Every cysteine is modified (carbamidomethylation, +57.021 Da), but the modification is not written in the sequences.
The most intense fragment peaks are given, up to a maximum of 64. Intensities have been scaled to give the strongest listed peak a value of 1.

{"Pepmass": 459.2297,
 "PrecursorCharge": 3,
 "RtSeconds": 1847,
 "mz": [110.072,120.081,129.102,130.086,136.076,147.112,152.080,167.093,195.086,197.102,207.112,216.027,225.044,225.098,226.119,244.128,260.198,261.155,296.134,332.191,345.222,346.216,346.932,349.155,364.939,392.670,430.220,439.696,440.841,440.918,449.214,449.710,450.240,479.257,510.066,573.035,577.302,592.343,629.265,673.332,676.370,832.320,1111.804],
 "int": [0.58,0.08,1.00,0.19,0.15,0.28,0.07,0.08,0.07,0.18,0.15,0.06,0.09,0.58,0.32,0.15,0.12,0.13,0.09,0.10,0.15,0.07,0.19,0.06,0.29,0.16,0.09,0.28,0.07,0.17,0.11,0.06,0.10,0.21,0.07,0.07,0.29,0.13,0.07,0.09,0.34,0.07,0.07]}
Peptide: SHAYTSHLFANK
Est. probability: 99%
PTMs: none; Calculated monoisotopic mass: 1374.6680 Da; Mass error: -0.6 ppm; Cleavages seen: 8 of 11; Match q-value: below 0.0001
Explained peaks: 129.102 = y1-H2O, 110.072 = Imm-H, 225.098 = b2, 147.112 = y1, 479.257 = y4, 130.086 = y1-NH3, 197.102 = a2, 392.670 = b7^2, 136.076 = Imm-Y, 244.128 = y2-NH3, 261.155 = y2, 592.343 = y5, 449.214 = b8^2, 450.240 = y8-H2O^2, 332.191 = y3, 430.220 = y11^3, 296.134 = b3, 120.081 = Imm-F, 629.265 = b6-H2O

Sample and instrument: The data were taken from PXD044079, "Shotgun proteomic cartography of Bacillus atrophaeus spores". Species of origin: Bacillus atrophaeus ATCC 9372. The sample: strain: ATCC 9372; material: spores; extract: SDS-PAGE single band, trypsin digest. Enzyme used for proteolysis: trypsin. Acquired on Q Exactive HF.